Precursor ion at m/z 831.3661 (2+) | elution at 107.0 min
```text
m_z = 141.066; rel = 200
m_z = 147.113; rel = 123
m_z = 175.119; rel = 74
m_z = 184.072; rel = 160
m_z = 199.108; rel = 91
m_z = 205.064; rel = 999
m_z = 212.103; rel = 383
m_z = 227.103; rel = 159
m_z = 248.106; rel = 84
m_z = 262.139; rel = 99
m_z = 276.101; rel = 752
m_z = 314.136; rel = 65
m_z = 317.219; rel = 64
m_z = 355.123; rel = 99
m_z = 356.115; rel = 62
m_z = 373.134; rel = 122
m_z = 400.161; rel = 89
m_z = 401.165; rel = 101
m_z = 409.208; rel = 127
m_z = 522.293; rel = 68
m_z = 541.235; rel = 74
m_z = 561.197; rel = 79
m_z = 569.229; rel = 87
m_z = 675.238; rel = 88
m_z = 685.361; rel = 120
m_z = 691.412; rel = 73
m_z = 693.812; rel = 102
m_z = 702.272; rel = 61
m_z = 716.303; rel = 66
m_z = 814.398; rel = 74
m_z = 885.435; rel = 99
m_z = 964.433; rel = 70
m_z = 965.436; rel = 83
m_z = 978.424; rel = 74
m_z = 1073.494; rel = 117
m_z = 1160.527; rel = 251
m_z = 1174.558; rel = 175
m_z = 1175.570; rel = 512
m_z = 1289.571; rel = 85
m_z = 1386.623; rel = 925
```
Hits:
* M(ox)GAPESGMAEYLFDK (99%)
Modified residues: oxidation on M1
Monoisotopic mass: 1660.7113 Da
Precursor mass error: +3.8 ppm
Explained intensity: 69%
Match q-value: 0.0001
Order not shown by the fragments: M1-G2, G7-M8
Peak labels:
205.064 → b(2)+
1386.623 → y(12)+
276.101 → b(3)+
212.103 → b(3)-CH4SO+
1160.527 → y(10)+
141.066 → b(2)-CH4SO+
227.103 → internal PE
409.208 → y(3)+
147.113 → y(1)+
685.361 → y(5)+
1073.494 → y(9)+
693.812 → y(12)++
262.139 → y(2)+
885.435 → y(7)+
199.108 → internal PE-CO
1289.571 → y(11)+
248.106 → a(3)+
814.398 → y(6)+
522.293 → y(4)+
314.136 → internal PES

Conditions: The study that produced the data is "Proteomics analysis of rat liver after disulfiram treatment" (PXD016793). organism=Rattus norvegicus. The sample: strain: Sprague-Dawley; material: liver; treatment: none (standard diet alone); dose: 0 mg/kg body weight; medium: standard diet; time: 12 weeks. The peptides come from proteins digested with trypsin. Acquired on Q Exactive with HCD.